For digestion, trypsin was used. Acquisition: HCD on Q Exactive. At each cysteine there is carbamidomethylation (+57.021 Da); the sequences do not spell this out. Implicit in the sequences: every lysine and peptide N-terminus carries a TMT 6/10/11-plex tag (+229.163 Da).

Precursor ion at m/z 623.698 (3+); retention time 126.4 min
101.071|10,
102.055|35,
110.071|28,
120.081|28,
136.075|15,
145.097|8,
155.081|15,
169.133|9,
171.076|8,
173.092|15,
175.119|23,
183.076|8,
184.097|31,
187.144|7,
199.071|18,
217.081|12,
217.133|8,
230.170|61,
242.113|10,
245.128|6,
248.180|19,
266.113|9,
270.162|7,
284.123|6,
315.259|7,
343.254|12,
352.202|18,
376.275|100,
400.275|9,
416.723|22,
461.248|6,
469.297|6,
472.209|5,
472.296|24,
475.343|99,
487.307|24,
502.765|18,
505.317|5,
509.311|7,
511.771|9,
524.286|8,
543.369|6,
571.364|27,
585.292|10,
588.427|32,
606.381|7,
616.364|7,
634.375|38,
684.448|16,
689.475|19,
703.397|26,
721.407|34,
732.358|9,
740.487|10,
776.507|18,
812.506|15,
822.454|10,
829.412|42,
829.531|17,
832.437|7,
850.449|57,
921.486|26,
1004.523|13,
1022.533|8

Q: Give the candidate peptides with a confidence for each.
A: GLSFSEATASTLVK - 99%

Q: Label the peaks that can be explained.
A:
y1+	376.275
y2+	475.343
y3+	588.427
y4+	689.475
y5+	776.507
b2+	400.275
b3+	487.307
b4+	634.375
b5+	721.407
b6+	850.449
b7+	921.486
b8+	1022.533
y6-H2O+	829.531
b3-H2O+	469.297
b4-H2O+	616.364
b5-H2O+	703.397
b6-H2O+	832.437
b8-H2O+	1004.523
a4+	606.381
a6+	822.454
int(AT-CO)	145.097
int(AT-H2O)	155.081
int(AT)	173.092
int(SE-H2O)	199.071
int(SE)	217.081
E immonium	102.055
F immonium	120.081
whole tag	230.170

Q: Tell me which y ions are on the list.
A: y1, y2, y3, y4 and y5.